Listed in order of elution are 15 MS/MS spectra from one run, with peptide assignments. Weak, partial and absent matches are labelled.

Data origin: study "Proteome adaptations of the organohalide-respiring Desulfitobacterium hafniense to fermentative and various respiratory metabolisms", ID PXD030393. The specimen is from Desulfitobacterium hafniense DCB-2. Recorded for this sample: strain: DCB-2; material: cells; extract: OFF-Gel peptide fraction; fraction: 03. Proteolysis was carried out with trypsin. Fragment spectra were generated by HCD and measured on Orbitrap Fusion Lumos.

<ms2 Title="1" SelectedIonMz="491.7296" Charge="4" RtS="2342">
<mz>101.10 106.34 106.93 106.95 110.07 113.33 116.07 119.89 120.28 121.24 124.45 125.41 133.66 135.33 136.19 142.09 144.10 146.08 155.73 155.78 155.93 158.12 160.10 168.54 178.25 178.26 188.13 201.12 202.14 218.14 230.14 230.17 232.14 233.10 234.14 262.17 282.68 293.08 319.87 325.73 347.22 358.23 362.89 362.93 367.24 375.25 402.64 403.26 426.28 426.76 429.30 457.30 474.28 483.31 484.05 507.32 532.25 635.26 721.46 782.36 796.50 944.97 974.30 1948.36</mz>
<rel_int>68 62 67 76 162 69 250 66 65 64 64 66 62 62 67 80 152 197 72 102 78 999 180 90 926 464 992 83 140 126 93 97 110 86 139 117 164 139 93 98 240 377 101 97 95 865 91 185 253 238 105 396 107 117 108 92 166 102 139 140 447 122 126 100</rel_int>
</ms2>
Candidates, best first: unknown

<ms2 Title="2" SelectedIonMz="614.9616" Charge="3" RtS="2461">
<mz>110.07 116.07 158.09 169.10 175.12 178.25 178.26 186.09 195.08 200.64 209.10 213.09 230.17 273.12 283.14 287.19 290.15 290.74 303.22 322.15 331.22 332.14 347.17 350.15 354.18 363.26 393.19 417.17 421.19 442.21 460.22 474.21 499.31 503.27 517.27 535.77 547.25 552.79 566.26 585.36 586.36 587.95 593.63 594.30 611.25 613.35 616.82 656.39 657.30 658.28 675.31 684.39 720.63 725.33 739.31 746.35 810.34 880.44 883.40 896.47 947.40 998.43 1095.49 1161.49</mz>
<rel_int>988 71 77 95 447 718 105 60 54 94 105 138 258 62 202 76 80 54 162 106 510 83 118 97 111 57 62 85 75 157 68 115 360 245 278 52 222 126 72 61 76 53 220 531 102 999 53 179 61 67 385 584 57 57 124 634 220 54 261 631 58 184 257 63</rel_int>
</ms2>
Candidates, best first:
  (+229.16)-TPANAPDHAQSSM(+15.99)DR: confident
Peak labels:
613.35	b4
110.07	imm(H)
746.35	y7-CH4SO
896.47	b7
684.39	b5
331.22	b1
175.12	y1
675.31	y6-CH4SO
499.31	b3
517.27	b8++
883.40	y8-CH4SO
230.17	whole tag
1095.49	y10-CH4SO
547.25	y5-CH4SO
593.63	precursor-CH4SO+++
810.34	y7
283.14	PAN internal
998.43	y9-CH4SO
656.39	a5
303.22	a1
442.21	y8-CH4SO++
213.09	PD internal
552.79	b9++
739.31	y6
474.21	y8++
354.18	PANA internal
209.10	HA internal
611.25	y5
350.15	PDH internal
169.10	PA internal
290.15	y2
158.09	y1-NH3
421.19	APDH internal
566.26	PANAPD internal
460.22	y4-CH4SO
273.12	y2-NH3
585.36	a4
186.09	AN internal
947.40	y8
616.82	b10++

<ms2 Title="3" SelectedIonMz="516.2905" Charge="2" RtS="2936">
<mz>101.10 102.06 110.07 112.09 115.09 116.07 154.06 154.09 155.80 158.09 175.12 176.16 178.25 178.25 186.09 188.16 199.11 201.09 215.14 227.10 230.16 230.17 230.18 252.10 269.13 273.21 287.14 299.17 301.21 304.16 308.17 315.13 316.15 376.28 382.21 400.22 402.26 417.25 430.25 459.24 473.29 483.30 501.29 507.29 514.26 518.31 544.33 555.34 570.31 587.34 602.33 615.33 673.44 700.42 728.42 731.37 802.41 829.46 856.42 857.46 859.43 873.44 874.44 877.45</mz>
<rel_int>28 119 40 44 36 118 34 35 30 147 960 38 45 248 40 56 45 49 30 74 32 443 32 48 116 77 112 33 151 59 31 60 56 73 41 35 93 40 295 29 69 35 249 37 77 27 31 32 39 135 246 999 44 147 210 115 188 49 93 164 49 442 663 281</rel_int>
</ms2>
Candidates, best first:
  (+229.16)-AEANIER: fairly confident
Peak labels:
615.33	b4
175.12	y1
230.17	whole tag
430.25	b2
501.29	b3
602.33	y5
728.42	b5
857.46	b6
301.21	b1
700.42	a5
158.09	y1-NH3
587.34	a4
102.06	imm(E)
731.37	y6
287.14	y2-NH3
402.26	a2
514.26	y4-NH3
273.21	a1
473.29	a3
315.13	EAN internal
304.16	y2
829.46	a6
201.09	EA internal
112.09	imm(R-NH3)
186.09	AN internal
417.25	y3
507.29	precursor-H2O++
400.22	y3-NH3
299.17	ANI internal

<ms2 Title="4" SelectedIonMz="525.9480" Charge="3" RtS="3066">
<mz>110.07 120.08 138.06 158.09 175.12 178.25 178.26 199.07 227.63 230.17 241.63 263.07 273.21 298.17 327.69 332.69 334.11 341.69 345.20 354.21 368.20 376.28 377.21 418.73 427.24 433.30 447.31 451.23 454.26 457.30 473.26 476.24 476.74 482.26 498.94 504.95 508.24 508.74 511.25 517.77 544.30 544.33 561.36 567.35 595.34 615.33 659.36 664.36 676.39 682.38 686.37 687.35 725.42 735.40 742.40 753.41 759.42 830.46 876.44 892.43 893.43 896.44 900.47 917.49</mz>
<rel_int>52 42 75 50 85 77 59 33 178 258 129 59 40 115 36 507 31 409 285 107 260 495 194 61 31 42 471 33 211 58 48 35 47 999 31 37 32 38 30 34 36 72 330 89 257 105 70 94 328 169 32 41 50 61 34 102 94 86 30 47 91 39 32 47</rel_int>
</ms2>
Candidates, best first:
  (+229.16)-DHLSAM(+15.99)DNAK(+229.16): confident
Peak labels:
482.26	b2
332.69	b4-H2O++
376.28	y1
447.31	y2
341.69	b4++
561.36	y3
676.39	y4
345.20	b1
368.20	b5-H2O++
230.17	whole tag
595.34	b3
454.26	a2
377.21	b5++
682.38	b4
241.63	b2++
298.17	b3++
753.41	b5
664.36	b4-H2O
759.42	y5-CH4SO
567.35	a3
830.46	y6-CH4SO
544.33	y3-NH3
659.36	y4-NH3
735.40	b5-H2O
263.07	M(+15.99)D internal
110.07	imm(H)
725.42	a5
917.49	y7-CH4SO
508.74	b7++ iso1
508.24	b7++
334.11	AM(+15.99)D internal
876.44	y6-H2O

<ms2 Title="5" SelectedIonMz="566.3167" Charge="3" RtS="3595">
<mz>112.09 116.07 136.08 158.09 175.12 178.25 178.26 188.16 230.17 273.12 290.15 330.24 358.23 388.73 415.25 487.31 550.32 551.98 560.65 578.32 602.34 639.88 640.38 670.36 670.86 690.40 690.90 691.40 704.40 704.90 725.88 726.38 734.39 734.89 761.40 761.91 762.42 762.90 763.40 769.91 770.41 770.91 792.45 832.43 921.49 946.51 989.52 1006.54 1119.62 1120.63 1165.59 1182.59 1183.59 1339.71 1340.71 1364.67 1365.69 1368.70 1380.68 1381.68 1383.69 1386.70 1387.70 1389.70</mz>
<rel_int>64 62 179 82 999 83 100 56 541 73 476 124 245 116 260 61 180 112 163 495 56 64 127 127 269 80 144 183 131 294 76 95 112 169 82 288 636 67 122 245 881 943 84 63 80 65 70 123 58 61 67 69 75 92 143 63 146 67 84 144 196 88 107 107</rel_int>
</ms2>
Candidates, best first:
  (+229.16)-QGYITEK(+229.16)EDR: confident
Peak labels:
175.12	y1
230.17	whole tag
578.32	b3
290.15	y2
761.91	b9++
415.25	b2
358.23	b1
691.40	b4
550.32	a3
136.08	imm(Y)
560.65	precursor-NH3+++
1340.71	y9 iso1
704.40	b8++
670.36	y9++
330.24	a1
1006.54	y6
388.73	y4++
1339.71	y9
792.45	b5
158.09	y1-NH3
921.49	b6
273.12	y2-NH3
989.52	y6-NH3
639.88	b7++
112.09	imm(R-NH3)
487.31	EK(+229.16) internal
1120.63	y7 iso1
1119.62	y7
602.34	K(+229.16)ED internal

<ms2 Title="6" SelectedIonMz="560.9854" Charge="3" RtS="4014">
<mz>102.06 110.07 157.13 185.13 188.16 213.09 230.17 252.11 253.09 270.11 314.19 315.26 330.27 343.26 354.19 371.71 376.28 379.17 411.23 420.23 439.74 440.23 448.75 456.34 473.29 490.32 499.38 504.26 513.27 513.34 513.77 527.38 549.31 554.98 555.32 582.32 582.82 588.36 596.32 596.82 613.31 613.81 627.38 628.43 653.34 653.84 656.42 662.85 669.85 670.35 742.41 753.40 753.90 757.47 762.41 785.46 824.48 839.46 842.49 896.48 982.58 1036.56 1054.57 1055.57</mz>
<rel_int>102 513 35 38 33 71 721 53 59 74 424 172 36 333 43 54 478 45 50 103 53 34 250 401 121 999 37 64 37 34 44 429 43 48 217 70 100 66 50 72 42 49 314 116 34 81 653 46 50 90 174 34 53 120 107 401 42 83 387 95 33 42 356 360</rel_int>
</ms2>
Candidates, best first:
  (+229.16)-ILAEEGPDHNK(+229.16): confident
Peak labels:
490.32	y2
230.17	whole tag
656.42	b4
110.07	imm(H)
376.28	y1
527.38	b3
314.19	y3++
785.46	b5
456.34	b2
842.49	b6
1055.57	b8 iso1
1054.57	b8
343.26	b1
627.38	y3
448.75	y6++
742.41	y4
315.26	a1
473.29	y2-NH3
757.47	a5
628.43	a4
420.23	y5++
102.06	imm(E)
896.48	y6
839.46	y5
270.11	GPD internal
596.82	b9++ iso1
213.09	PD internal
504.26	y7-H2O++
253.09	DH internal
371.71	y4++
439.74	y6-H2O++
252.11	HN internal
669.85	y10++
411.23	y5-H2O++
596.32	b9++
613.81	y9++ iso1
554.98	precursor-H2O+++
513.77	y7++ iso1
1036.56	b8-H2O
613.31	y9++
824.48	b6-H2O
185.13	LA internal
499.38	a3
513.27	y7++
157.13	LA-CO internal
440.23	y6-NH3++
653.34	b10++

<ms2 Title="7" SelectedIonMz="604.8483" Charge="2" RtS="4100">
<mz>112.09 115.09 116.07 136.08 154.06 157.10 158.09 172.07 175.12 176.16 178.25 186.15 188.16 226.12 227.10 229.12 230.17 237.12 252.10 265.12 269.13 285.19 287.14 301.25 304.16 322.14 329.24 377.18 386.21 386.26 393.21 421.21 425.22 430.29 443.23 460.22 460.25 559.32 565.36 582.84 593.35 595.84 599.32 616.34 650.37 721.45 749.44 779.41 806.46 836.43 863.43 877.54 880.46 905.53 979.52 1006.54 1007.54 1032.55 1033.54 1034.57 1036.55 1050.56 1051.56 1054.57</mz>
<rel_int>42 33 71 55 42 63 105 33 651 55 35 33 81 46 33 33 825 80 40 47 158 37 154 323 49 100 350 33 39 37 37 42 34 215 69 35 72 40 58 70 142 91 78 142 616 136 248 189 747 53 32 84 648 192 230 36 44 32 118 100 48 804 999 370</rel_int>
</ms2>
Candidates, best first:
  (+229.16)-VTYGVGVER: confident
Peak labels:
230.17	whole tag
806.46	b6
175.12	y1
880.46	y8
650.37	b4
329.24	b1
301.25	a1
749.44	b5
430.29	b2
905.53	b7
779.41	y7
287.14	y2-NH3
616.34	y6
593.35	b3
721.45	a5
158.09	y1-NH3
322.14	TYG internal
1034.57	b8
595.84	precursor-H2O++
877.54	a7
237.12	TY-CO internal
599.32	y6-NH3
460.25	y4
443.23	y4-NH3
157.10	GV internal
565.36	a3
136.08	imm(Y)
304.16	y2
265.12	TY internal
112.09	imm(R-NH3)
421.21	TYGV internal
559.32	y5
386.21	y3-NH3
229.12	VE internal
377.18	YGVG internal
863.43	y8-NH3

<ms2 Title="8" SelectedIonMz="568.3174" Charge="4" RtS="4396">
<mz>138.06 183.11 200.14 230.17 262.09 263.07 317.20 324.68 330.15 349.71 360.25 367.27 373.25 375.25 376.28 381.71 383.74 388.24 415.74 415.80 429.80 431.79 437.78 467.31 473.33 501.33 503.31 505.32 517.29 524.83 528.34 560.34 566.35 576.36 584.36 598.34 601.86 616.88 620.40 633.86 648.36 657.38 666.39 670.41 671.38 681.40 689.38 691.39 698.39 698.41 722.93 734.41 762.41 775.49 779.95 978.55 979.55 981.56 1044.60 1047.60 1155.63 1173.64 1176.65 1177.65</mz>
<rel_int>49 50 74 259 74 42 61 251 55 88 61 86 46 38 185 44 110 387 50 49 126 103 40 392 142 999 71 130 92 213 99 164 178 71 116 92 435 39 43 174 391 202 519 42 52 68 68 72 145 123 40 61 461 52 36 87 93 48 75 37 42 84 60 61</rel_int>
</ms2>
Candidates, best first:
  (+229.16)-K(+229.16)SAIM(+15.99)NIEAM(+15.99)DAEK(+229.16): fairly confident
Peak labels:
230.17	whole tag
376.28	y1
560.34	b6++
505.32	y2
429.80	b4++
691.39	y4
576.36	y3
503.31	b5++
681.40	b8++
373.25	b3++
616.88	b7++

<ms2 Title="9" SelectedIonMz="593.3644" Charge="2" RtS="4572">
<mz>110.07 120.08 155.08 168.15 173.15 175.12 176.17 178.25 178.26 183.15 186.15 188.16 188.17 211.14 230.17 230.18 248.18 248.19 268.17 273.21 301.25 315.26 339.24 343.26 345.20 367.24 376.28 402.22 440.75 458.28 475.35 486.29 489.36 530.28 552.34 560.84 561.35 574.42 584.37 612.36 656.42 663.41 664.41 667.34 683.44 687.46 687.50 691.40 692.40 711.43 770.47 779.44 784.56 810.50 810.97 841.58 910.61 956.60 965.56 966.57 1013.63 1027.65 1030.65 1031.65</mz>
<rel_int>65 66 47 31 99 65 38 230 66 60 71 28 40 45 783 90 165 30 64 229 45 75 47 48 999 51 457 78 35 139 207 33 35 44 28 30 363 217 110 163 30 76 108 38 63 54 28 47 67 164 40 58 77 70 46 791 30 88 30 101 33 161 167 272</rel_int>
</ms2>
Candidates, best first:
  (+229.16)-ALIENIQR: tentative
Peak labels:
230.17	whole tag
273.21	a1
584.37	precursor-H2O++
175.12	y1
770.47	b5
656.42	b4

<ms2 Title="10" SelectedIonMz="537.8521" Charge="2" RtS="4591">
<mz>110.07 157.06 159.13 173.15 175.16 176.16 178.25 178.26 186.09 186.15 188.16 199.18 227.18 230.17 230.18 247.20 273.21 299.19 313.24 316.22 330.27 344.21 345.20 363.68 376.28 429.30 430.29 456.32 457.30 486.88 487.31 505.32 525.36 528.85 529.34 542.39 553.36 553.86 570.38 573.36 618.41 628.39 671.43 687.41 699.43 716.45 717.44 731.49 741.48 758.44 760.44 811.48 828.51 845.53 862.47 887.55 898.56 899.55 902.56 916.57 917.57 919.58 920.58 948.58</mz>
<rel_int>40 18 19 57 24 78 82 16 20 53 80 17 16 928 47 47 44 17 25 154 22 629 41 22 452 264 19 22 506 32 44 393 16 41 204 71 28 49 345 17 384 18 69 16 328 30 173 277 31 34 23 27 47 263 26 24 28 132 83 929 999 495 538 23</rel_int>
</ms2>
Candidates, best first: no peptide assigned

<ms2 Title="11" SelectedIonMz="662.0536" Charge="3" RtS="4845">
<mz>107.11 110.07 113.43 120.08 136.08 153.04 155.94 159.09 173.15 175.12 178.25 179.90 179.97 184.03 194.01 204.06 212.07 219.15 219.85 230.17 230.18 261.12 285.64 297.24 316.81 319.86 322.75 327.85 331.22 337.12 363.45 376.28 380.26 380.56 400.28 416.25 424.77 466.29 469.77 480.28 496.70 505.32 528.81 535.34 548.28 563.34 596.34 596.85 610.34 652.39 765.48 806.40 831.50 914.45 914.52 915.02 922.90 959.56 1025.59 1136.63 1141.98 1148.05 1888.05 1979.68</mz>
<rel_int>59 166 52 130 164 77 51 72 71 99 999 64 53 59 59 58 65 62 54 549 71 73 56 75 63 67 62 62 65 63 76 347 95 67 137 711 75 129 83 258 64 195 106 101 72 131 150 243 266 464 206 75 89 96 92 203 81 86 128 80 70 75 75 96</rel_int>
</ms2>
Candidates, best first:
  (+229.16)-K(+229.16)EDQPYIFEK(+229.16): confident
Peak labels:
416.25	b3++
230.17	whole tag
652.39	y3
376.28	y1
610.34	b6++
480.28	b4++
765.48	y4
505.32	y2
136.08	imm(Y)
120.08	imm(F)
1025.59	y6
528.81	b5++
831.50	b3
959.56	b4
1136.63	y7-NH3

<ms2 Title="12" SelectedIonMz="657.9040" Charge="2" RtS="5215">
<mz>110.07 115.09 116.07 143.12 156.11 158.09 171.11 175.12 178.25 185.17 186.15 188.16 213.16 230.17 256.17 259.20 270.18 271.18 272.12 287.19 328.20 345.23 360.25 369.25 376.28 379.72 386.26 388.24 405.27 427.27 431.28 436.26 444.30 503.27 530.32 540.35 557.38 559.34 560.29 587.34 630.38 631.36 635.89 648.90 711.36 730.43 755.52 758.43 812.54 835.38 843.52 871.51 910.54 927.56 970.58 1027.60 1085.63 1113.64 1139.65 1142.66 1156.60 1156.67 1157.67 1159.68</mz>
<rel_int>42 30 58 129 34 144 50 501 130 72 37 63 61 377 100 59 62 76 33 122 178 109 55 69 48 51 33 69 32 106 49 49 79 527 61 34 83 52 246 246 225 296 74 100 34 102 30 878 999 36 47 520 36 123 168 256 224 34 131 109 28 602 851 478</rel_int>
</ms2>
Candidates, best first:
  (+229.16)-GTDGVVLVGIR: confident
Peak labels:
812.54	y8
758.43	b6
503.27	b3
871.51	b7
175.12	y1
230.17	whole tag
1027.60	b9
560.29	b4
328.20	y3-NH3
970.58	b8
158.09	y1-NH3
143.12	GI-CO internal
927.56	y9
287.19	b1
345.23	y3
427.27	y4-NH3
730.43	a6
256.17	GVV internal
648.90	precursor-H2O++
557.38	y5
444.30	y4
271.18	y2-NH3
185.17	VL-CO internal
388.24	b2
369.25	GVVL internal
270.18	LVG internal
213.16	VL internal
259.20	a1
360.25	a2
171.11	GI internal
843.52	a7
910.54	y9-NH3
540.35	y5-NH3
272.12	DGV internal
755.52	y7

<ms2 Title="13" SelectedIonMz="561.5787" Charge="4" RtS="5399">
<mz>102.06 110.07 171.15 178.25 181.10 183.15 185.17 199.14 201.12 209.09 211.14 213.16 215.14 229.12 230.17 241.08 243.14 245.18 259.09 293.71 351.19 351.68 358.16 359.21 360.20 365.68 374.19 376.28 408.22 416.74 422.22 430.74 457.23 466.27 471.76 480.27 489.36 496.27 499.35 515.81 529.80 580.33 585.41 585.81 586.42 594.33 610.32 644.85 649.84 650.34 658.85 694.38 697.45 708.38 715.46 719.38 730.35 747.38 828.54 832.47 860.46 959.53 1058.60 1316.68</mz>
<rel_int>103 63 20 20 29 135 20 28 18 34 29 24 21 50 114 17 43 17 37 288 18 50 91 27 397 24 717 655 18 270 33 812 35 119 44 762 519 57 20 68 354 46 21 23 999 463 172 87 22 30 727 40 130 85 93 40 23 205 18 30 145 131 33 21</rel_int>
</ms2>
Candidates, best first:
  (+229.16)-EHNHLVVEEVLEPLK(+229.16): confident
Peak labels:
586.42	y3
430.74	b5++
480.27	b6++
658.85	b9++
374.19	b4++
376.28	y1
489.36	y2
594.33	b8++
529.80	b7++
293.71	y3++
747.38	b4
610.32	b3
860.46	b5
183.15	PL-CO internal
959.53	b6
697.45	y4-H2O
230.17	whole tag
102.06	imm(E)
715.46	y4
358.16	VEE internal
708.38	b10++
110.07	imm(H)
496.27	b2
229.12	VE internal
471.76	b6-NH3++
243.14	LE internal
719.38	a4
259.09	EE internal
457.23	VVEE internal
422.22	b5-NH3++
1058.60	b7
650.34	b9-NH3++
832.47	a5
211.14	PL internal
199.14	VV internal
359.21	b1
365.68	b4-NH3++
213.16	LV internal
585.81	b8-NH3++
730.35	b4-NH3
649.84	b9-H2O++
1316.68	b9
215.14	LE-CO internal
185.17	LV-CO internal
171.15	VV-CO internal
828.54	y5
201.12	VE-CO internal
245.18	y2++
241.08	EE-H2O internal

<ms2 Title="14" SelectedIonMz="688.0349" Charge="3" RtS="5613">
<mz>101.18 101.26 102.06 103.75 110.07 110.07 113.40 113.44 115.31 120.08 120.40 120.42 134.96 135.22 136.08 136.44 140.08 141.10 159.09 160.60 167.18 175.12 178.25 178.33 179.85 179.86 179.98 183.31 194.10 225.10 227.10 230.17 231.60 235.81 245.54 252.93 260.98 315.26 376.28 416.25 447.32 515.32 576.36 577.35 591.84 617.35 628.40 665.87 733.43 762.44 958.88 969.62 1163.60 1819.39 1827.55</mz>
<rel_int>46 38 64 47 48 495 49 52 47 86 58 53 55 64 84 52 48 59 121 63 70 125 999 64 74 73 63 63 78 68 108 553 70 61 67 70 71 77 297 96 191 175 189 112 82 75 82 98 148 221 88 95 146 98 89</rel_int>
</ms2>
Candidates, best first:
  (+229.16)-WVLYGEGEHWEAK(+229.16): confident
Peak labels:
230.17	whole tag
110.07	imm(H)
376.28	y1
762.44	y4
447.32	y2
576.36	y3
515.32	b2
1163.60	b8
159.09	imm(W)
416.25	b1
136.08	imm(Y)
102.06	imm(E)

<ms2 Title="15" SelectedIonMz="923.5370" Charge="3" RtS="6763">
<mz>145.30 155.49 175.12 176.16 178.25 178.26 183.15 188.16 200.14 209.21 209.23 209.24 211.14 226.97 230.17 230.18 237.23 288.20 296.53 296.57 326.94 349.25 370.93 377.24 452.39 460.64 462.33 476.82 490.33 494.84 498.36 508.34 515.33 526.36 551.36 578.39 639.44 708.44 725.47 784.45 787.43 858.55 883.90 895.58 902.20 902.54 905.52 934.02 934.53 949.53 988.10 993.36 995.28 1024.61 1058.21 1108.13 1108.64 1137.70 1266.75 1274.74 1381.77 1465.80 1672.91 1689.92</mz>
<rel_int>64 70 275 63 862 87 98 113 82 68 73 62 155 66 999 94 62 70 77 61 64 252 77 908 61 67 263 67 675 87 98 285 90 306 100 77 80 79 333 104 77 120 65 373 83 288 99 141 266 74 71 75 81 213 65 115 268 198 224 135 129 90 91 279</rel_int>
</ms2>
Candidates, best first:
  (+229.16)-FIPAK(+229.16)PQM(+15.99)DEIEGIPLINIR: confident
Peak labels:
230.17	whole tag
377.24	b1
490.33	b2
895.58	y8
725.47	y6
526.36	PAK(+229.16) internal
508.34	b5++
1689.92	y15-CH4SO
175.12	y1
462.33	a2
349.25	a1
1266.75	y11
1024.61	y9
1137.70	y10
1381.77	y12
551.36	PLINI internal
515.33	y4
902.20	precursor-CH4SO+++
639.44	IPAK(+229.16) internal
708.44	y6-NH3
288.20	y2